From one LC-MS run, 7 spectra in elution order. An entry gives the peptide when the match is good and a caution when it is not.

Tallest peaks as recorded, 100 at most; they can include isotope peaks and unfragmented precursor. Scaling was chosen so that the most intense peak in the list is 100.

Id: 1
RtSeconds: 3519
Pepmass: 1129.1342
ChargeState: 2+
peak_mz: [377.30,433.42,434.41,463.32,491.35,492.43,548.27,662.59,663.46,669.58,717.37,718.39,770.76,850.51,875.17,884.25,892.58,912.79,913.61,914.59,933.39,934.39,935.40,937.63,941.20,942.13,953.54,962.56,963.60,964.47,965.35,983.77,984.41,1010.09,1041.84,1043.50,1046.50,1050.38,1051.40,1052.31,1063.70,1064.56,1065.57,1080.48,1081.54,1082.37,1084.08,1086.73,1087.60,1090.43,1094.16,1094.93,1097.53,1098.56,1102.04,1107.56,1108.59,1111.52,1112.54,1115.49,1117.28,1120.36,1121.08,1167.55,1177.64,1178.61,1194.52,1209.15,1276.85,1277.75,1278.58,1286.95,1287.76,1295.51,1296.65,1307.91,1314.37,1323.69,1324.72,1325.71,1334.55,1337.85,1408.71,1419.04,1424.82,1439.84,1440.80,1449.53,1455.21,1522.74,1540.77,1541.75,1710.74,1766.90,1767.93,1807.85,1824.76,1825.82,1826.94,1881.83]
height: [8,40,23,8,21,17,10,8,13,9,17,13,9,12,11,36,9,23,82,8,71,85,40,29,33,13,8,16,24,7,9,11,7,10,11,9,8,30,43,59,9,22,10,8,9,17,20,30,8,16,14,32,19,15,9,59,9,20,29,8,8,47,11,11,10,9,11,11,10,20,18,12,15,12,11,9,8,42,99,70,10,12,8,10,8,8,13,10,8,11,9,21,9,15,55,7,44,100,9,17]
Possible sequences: {"[+229.1629]-FN[+0.9840]PETDFLTGK[+229.1629]DGK[+229.1629]": 0.80, "[+229.1629]-FNPETDFLTGK[+229.1629]DGK[+229.1629] via the M+1 peak": 0.10}
A deamidated peptide is hard to tell from a heavier isotope of the unmodified one.
Fragment assignments (top candidate): 377.30 (b1) | 433.42 (y2) | 548.27 (y3) | 662.59 (y8(2+)) | 934.39 (b6) | 935.40 (b6 iso1) | 941.20 (y13(2+)) | 962.56 (y5) | 1046.50 (y6-17) | 1063.70 (y6) | 1064.56 (b7-17) | 1065.57 (b7-17 iso1) | 1081.54 (b7) | 1120.36 (prec-18(2+)) | 1177.64 (b8-17) | 1178.61 (b8-17 iso1) | 1194.52 (b8) | 1295.51 (b9) | 1296.65 (b9 iso1) | 1323.69 (y8) | 1334.55 (b10-18) | 1522.74 (y10-17) | 1807.85 (b12-17) | 1824.76 (b12) | 1881.83 (b13)

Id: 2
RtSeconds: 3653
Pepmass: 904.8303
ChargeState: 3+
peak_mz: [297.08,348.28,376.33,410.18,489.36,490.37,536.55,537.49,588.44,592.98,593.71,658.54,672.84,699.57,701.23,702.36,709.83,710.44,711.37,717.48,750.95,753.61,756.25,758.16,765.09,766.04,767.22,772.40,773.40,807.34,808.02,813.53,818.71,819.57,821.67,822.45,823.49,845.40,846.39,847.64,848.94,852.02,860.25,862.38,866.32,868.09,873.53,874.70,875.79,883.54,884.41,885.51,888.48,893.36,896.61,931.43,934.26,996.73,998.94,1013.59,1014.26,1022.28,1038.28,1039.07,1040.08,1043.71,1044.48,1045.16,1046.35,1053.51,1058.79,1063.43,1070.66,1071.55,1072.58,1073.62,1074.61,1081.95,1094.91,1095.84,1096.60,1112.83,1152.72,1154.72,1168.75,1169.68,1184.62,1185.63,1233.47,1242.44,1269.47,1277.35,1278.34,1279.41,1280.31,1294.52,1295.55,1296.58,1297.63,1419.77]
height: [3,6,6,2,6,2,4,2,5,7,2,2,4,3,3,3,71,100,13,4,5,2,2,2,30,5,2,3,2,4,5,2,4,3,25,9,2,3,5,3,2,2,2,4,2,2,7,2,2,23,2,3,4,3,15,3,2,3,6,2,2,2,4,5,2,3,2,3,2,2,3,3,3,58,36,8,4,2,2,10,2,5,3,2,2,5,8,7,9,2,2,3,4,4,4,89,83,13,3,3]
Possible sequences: {"[+229.1629]-QGQIIN[-17.0265]PSEDPHLPQEEVLK[+229.1629]": 0.40, "[+229.1629]-Q[-17.0265]GQIINPSEDPHLPQEEVLK[+229.1629]": 0.10, "[+229.1629]-QGQ[-17.0265]IINPSEDPHLPQEEVLK[+229.1629]": 0.10}
Too few site-determining ions to place the modification firmly.
Fragment assignments (top candidate): 376.33 (y1) | 489.36 (y2) | 490.37 (y2 iso1) | 588.44 (y3) | 709.83 (y10(2+)) | 717.48 (y4) | 765.09 (b12(2+)) | 821.67 (b13(2+)) | 846.39 (y5) | 1053.51 (y7-18) | 1071.55 (y7) | 1072.58 (y7 iso1) | 1184.62 (y8) | 1185.63 (y8 iso1) | 1294.52 (b10) | 1295.55 (b10 iso1)

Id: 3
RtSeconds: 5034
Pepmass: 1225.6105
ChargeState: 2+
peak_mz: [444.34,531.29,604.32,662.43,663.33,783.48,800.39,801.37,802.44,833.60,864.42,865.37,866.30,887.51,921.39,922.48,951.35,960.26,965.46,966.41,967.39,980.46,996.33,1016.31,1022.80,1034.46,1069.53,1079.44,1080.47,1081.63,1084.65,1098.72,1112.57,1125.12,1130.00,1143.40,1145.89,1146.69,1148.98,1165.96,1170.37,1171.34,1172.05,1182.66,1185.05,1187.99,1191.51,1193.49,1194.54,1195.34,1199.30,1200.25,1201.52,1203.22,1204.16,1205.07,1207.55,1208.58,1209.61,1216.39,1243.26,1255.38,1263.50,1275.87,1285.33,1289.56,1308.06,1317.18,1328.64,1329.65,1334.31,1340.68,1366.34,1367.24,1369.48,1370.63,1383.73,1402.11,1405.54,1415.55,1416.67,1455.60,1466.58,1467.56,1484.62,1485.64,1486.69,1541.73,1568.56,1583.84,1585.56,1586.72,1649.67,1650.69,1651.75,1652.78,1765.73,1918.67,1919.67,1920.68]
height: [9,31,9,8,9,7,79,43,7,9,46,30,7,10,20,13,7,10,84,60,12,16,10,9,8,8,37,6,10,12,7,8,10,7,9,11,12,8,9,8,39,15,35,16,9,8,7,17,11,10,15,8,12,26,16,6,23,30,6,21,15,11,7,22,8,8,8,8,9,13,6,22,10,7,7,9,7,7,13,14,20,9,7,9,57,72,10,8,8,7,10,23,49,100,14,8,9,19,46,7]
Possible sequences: {"[+229.1629]-TLSPGDSFSTFDTPYC[+125.0477]K[+229.1629] via the M+1 peak": 0.99}
Fragment assignments: 444.34 (b2) | 531.29 (b3) | 604.32 (y2) | 800.39 (b6) | 801.37 (b6 iso1) | 864.42 (y4) | 865.37 (y4 iso1) | 887.51 (b7) | 965.46 (y5) | 966.41 (y5 iso1) | 1034.46 (b8) | 1080.47 (y6) | 1328.64 (y8) | 1415.55 (y9) | 1466.58 (b12-18) | 1484.62 (b12) | 1649.67 (y11)

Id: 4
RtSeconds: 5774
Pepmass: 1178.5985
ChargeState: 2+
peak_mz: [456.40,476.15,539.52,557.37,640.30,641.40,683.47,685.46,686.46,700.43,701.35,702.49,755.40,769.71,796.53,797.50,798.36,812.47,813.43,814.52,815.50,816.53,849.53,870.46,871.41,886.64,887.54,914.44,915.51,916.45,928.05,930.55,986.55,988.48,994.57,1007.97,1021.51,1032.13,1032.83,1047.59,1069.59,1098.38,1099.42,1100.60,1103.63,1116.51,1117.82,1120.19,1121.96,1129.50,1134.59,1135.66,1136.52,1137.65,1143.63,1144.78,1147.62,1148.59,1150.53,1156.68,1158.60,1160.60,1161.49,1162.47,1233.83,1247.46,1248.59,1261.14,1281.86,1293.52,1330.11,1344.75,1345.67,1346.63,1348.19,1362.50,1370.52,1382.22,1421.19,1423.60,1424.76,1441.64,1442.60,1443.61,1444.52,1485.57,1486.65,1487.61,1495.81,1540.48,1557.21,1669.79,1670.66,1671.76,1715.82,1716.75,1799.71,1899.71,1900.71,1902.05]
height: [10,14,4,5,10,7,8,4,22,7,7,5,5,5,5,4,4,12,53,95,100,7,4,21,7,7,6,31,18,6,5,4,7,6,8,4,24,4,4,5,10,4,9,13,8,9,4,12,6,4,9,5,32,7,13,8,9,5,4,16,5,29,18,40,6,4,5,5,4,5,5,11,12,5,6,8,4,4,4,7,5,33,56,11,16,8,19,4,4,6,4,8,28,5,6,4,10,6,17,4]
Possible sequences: {"[+229.1629]-LLTEC[+125.0477]PPMMDTEYTK[+229.1629] via the M+1 peak": 0.90}
Fragment assignments: 456.40 (b2) | 539.52 (b3-18) | 557.37 (b3) | 640.30 (y3) | 686.46 (b4) | 870.46 (y5) | 871.41 (y5 iso1) | 914.44 (b5) | 915.51 (b5 iso1) | 1099.42 (y7-17) | 1116.51 (y7) | 1247.46 (y8) | 1344.75 (y9) | 1370.52 (b9) | 1423.60 (y10-18) | 1441.64 (y10) | 1485.57 (b10) | 1669.79 (y11) | 1715.82 (b12) | 1716.75 (b12 iso1) | 1899.71 (y13)

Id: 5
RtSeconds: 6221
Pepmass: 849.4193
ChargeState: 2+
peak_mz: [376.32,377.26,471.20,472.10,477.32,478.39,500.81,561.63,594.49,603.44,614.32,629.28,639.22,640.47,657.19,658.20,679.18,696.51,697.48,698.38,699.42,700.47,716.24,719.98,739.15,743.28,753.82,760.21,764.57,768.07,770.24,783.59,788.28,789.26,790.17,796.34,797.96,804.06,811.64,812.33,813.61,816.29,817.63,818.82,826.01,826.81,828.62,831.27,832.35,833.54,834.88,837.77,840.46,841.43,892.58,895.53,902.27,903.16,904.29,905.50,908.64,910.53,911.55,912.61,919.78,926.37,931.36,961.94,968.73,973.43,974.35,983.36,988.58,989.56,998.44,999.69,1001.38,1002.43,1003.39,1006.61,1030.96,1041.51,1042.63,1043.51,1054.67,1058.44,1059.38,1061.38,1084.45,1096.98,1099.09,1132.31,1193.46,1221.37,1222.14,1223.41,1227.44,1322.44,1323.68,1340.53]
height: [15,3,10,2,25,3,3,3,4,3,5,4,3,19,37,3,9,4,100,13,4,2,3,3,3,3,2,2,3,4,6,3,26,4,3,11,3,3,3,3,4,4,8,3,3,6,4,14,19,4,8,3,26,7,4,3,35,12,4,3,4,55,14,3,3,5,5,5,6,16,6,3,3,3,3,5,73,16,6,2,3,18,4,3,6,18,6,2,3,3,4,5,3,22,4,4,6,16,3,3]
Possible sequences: {"C[+125.0477]IEWMGGVGYTK[+229.1629]": 0.99}
Fragment assignments: 376.32 (y1) | 377.26 (y1 iso1) | 471.20 (b3) | 472.10 (b3 iso1) | 477.32 (y2) | 478.39 (y2 iso1) | 629.28 (a4) | 639.22 (b4-18) | 640.47 (y3) | 657.19 (b4) | 658.20 (b4 iso1) | 679.18 (y10(2+) or y4-18) | 697.48 (y4) | 698.38 (y4 iso1) | 760.21 (a5) | 770.24 (b5-18) | 788.28 (b5) | 789.26 (b5 iso1) | 796.34 (y5) | 840.46 (prec-18(2+)) | 892.58 (y7-18) | 902.27 (b7) | 903.16 (b7 iso1) | 910.53 (y7) | 911.55 (y7 iso1) | 973.43 (a8) | 983.36 (b8-18) | 1001.38 (b8) | 1002.43 (b8 iso1) | 1041.51 (y8) | 1042.63 (y8 iso1) | 1058.44 (b9) | 1059.38 (b9 iso1) | 1221.37 (b10) | 1322.44 (b11)

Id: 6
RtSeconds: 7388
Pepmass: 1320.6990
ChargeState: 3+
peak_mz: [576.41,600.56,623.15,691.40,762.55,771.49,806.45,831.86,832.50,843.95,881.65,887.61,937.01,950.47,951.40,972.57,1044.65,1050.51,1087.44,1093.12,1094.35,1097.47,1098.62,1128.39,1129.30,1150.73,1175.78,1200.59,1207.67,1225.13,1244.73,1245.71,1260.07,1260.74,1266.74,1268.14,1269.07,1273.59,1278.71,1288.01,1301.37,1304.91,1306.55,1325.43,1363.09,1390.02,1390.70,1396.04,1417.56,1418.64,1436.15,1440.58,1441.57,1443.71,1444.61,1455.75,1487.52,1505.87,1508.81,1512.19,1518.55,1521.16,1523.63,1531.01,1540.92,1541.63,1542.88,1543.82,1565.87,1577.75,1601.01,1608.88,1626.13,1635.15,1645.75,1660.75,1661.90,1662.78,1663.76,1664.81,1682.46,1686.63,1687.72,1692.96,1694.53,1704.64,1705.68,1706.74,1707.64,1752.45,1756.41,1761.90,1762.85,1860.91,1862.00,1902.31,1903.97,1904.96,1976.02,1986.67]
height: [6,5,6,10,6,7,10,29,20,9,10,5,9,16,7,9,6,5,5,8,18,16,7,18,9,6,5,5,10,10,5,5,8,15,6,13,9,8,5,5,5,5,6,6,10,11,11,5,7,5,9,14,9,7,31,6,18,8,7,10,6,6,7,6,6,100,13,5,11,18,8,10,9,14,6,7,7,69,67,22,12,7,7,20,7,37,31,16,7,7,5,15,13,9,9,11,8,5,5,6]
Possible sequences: {"[+229.1629]-INSNYEFC[+125.0477]DTYPAIIVVPTSVK[+229.1629]DDDLSK[+229.1629] via the M+1 peak": 0.95}
Fragment assignments: 576.41 (y3) | 691.40 (y4) | 806.45 (y5) | 831.86 (y11(2+)) | 881.65 (y12(2+)) | 937.01 (b13(2+)) | 950.47 (b6) | 951.40 (b6 iso1) | 1097.47 (b7) | 1098.62 (b7 iso1) | 1128.39 (y17(2+)) | 1260.07 (y19(2+)) | 1278.71 (y7) | 1325.43 (b8) | 1440.58 (b9) | 1441.57 (b9 iso1) | 1523.63 (b10-18) | 1541.63 (b10) | 1565.87 (y10) | 1577.75 (b23(2+)) | 1635.15 (b24(2+)) | 1662.78 (y11) | 1663.76 (y11 iso1) | 1686.63 (b11-18) | 1704.64 (b11) | 1705.68 (b11 iso1) | 1761.90 (y12) | 1762.85 (y12 iso1) | 1860.91 (y13) | 1862.00 (y13 iso1)

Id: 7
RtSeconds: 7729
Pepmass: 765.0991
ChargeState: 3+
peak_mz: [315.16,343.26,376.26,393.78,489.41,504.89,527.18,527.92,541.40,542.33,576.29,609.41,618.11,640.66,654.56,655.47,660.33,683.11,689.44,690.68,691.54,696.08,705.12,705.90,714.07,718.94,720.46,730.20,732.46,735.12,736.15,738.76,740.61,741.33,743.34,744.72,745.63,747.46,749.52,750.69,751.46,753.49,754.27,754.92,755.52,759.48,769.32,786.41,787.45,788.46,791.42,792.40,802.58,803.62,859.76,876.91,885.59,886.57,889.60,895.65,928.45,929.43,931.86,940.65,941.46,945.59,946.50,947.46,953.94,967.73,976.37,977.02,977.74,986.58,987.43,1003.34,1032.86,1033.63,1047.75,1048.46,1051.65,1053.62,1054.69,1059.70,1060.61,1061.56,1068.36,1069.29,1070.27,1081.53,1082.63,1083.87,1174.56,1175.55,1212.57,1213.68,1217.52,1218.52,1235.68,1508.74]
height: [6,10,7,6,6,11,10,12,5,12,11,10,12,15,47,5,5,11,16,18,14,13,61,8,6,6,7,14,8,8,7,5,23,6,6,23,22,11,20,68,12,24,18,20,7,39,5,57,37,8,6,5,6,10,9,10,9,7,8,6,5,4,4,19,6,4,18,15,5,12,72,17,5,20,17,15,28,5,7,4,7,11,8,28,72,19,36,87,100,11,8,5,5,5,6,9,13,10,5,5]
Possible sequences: {"[+229.1629]-IAQFLSGIPETVPLSTVNR with a sodium ion in place of a proton (+21.982 Da) (unlocalised)": 0.90}
Fragment assignments: 315.16 (a1) | 343.26 (b1) | 393.78 (y7(2+)) | 489.41 (y4) | 542.33 (b3) | 576.29 (y5) | 618.11 (y11(2+)) | 654.56 (b10(2+)) | 689.44 (y6 or b4) | 696.08 (b11-18(2+)) | 705.12 (b11(2+)) | 754.92 (b12(2+)) | 759.48 (prec-18(3+)) | 769.32 (y7-17) | 786.41 (y7) | 787.45 (y7 iso1) | 802.58 (b5) | 859.76 (b14(2+)) | 876.91 (y16(2+)) | 885.59 (y8) | 889.60 (b6) | 928.45 (b7-18) | 940.65 (y17(2+)) | 946.50 (b7) | 976.37 (y18(2+)) | 986.58 (y9) | 1003.34 (b17(2+)) | 1059.70 (b8)

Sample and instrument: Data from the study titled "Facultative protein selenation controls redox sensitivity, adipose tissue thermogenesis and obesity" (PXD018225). The origin of the sample is Mus musculus. The protease here was trypsin. Instrument used: LTQ Orbitrap Velos. Fragmentation used: CID. Low-resolution MS/MS; allow 0.5 m/z on fragment masses.